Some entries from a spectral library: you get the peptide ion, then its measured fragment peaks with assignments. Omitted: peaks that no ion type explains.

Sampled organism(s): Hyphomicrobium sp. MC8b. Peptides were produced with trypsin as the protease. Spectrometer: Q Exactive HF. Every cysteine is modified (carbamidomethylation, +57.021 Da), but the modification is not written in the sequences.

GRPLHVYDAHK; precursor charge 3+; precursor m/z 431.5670
```
- 110.072  100 imm H
- 129.102  13 y1-H2O
- 130.086  11 y1-NH3
- 136.076  7 imm Y
- 147.112  4 y1
- 181.109  5 int(AH-CO)
- 197.103  12 b2-NH3
- 209.103  11 int(AH)
- 214.129  7 b2
- 266.161  7 y2-H2O
- 279.098  1 int(YD)
- 281.166  16 b5(2+)
- 284.172  6 y2
- 324.131  2 int(DAH)
- 330.700  3 b6(2+)
- 355.208  4 y3
- 396.272  14 a4
- 424.266  14 b4
- 469.745  3 b8(2+)
- 487.194  2 int(YDAH)
- 533.330  11 a5
- 561.328  20 b5
- 633.298  3 y5
- 938.489  11 b8
```
Match confidence: almost certain, 99%

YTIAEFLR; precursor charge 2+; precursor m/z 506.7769
```
- 84.045  4 imm E-H2O
- 86.097  100 imm L/I
- 120.081  71 imm F
- 136.076  97 imm Y
- 157.134  6 int(IA-CO)
- 158.092  4 y1-NH3
- 175.119  30 y1
- 185.129  5 int(IA)
- 201.088  9 int(AE)
- 237.122  36 a2
- 247.108  19 b2-H2O
- 265.118  7 b2
- 271.176  11 y2-NH3
- 348.155  7 int(AEF)
- 418.244  5 y3-NH3
- 435.273  6 y3
- 564.313  13 y4
- 635.350  37 y5
- 748.438  30 y6
- 849.480  5 y7
```
Match confidence: almost certain, 99%